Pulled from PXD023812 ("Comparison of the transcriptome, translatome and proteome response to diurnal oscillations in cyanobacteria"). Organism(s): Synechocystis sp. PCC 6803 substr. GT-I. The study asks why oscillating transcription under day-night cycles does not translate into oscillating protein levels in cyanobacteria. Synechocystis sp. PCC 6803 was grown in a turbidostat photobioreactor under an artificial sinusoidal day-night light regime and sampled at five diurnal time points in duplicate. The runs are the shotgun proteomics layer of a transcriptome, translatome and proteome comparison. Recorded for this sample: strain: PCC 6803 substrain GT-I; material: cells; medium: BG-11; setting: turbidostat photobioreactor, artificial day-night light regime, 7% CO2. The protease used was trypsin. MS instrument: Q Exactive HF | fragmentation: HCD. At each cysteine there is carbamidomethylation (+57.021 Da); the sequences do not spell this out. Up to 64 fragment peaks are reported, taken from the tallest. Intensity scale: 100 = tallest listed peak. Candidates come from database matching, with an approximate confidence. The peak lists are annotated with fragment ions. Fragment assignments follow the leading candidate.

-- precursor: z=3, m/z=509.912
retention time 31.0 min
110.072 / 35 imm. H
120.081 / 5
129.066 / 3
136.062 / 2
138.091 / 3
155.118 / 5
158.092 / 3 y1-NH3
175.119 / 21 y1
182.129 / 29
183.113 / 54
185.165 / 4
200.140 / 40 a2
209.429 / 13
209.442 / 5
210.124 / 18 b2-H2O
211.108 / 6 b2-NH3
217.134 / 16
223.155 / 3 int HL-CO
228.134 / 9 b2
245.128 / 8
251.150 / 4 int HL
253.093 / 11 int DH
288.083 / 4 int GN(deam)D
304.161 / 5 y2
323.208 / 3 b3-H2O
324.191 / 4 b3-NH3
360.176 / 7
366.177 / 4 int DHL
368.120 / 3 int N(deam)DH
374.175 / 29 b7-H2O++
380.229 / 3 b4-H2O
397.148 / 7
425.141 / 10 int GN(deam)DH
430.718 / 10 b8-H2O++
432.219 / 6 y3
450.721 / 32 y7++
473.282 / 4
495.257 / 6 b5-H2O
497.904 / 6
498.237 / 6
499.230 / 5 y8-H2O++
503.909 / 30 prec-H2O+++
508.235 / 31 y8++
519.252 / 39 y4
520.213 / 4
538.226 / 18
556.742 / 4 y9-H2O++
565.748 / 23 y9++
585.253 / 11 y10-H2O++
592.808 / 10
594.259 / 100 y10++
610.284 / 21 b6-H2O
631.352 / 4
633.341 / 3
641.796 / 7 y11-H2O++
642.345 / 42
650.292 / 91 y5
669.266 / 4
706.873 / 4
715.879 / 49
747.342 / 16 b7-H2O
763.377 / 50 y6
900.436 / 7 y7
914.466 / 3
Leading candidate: QVLGN(deam)DHLMSQER
ID confidence: confident, 99%
Mods: deamidation on N5 | Chemical formula: C62H102N20O23S | Calculated mass: 1526.7147 Da | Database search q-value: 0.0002 | Protein's organism: Synechocystis sp.